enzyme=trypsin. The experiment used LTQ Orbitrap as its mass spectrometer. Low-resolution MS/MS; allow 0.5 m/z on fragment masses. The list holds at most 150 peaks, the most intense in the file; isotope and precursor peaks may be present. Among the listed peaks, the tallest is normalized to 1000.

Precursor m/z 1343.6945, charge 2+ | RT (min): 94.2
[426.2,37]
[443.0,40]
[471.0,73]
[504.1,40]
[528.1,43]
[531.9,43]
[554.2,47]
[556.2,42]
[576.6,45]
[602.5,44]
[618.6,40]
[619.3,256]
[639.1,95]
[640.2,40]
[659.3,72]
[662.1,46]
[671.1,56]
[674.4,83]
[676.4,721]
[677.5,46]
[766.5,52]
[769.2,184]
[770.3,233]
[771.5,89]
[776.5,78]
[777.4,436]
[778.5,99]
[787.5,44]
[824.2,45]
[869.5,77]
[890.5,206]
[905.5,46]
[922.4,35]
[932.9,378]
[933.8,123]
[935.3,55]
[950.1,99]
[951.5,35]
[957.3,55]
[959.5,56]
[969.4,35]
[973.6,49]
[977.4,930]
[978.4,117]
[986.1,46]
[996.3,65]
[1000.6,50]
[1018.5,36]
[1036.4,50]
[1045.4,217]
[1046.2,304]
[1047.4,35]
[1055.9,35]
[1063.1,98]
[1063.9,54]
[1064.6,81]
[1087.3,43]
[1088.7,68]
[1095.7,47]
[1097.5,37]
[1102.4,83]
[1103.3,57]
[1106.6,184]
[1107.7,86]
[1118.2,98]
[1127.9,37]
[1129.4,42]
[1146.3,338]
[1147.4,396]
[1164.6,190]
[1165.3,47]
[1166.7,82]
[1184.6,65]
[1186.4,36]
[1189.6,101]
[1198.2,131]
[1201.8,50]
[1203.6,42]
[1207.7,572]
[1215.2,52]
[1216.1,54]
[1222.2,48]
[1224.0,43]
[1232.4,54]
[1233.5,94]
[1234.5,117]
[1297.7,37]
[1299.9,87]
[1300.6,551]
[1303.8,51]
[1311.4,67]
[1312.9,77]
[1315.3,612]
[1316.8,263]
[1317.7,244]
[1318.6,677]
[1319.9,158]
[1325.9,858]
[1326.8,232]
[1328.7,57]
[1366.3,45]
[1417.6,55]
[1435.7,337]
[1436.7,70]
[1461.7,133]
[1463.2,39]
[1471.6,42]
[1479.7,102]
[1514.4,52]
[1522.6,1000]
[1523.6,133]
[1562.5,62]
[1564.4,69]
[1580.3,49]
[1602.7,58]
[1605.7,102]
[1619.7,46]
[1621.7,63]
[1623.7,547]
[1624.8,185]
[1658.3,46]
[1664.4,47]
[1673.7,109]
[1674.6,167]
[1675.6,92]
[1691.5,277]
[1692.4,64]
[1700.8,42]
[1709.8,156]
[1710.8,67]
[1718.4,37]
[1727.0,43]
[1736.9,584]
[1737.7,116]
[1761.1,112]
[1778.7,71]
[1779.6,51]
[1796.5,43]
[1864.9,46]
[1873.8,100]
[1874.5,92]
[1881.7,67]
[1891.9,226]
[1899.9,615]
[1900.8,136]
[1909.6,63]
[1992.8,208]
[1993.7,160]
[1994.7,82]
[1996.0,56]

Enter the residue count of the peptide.
26 residues long.

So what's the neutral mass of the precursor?
2685.374 Da [(m/z − 1.00728) × 2].

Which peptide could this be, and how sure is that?
QGAAC(+57.02)SVLYLTSVETESLTGPQAVAK(+6.02) (confidence 99%)

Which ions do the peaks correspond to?
619.3 y6 | 676.4 y7 | 777.4 y8 | 890.5 y9 | 977.4 y10 | 1106.6 y11 | 1207.7 y12 | 1435.7 y14 | 1522.6 y15 | 1623.7 y16 | 1736.9 y17 | 1899.9 y18 | 1164.6 b11 | 1479.7 b14 | 1709.8 b16 | 659.3 y7-17 | 959.5 y10-18 | 1189.6 y12-18 | 1417.6 y14-18 | 1605.7 y16-18 | 1996.0 y19-17 | 769.2 b8-18 | 770.3 b8-17 | 1045.4 b10-18 | 1233.5 b12-18 | 1234.5 b12-17 | 1461.7 b14-18 | 1778.7 b17-18 | 1891.9 b18-18 | 1992.8 b19-18 | 922.4 a9 | 677.5 y7 iso1 | 778.5 y8 iso1 | 978.4 y10 iso1 | 1107.7 y11 iso1 | 1436.7 y14 iso1 | 1523.6 y15 iso1 | 1624.8 y16 iso1 | 1710.8 b16 iso1 | 1779.6 b17-18 iso1 | 1900.8 y18 iso1 | 1993.7 b19-18 iso1

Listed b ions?
b11, b14 and b16.

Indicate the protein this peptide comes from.
Tensin-2 (Tns2, Q8CGB6), residues 1263 to 1288.

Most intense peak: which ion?
What appears at m/z 1522.6 is y15, namely the last 15 residues (SVETESLTGPQAVAK), charge 1+.